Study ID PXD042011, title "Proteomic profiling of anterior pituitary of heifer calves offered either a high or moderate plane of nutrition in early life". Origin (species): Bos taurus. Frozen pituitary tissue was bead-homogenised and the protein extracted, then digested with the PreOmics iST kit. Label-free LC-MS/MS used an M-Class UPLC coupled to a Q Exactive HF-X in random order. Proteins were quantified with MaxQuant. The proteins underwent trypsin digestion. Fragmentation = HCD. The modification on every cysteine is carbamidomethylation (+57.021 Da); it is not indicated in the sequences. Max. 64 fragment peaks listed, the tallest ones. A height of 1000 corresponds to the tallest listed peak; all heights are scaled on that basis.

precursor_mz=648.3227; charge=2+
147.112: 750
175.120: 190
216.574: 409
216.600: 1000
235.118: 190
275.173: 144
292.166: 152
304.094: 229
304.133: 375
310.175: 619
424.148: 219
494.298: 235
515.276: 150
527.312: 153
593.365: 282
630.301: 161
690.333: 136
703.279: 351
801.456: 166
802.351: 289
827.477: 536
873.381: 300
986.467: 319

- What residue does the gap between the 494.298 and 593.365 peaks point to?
  Subtraction gives 99.067, which matches the residue mass of valine (V) (99.068).

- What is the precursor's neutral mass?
  The neutral mass is 1294.631 Da, from (m/z − 1.00728) × 2.

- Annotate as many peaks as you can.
  147.112: y1, 235.118: int PH, 292.166: y2-18, 310.175: y2, 494.298: y4, 593.365: y5, 703.279: b6, 802.351: b7, 827.477: y7, 873.381: b8, 986.467: b9

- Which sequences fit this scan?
  1. [Gln->pyro-Glu]-QENNPHVALYK, firm, 99%

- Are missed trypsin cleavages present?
  There are none.

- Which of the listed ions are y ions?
  y1, y2, y4, y5 and y7.

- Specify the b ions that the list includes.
  b6, b7, b8 and b9.

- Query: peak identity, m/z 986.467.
  The peak at m/z 986.467 is assigned to b9, which represents the first 9 residues (QENNPHVAL), charge 1+.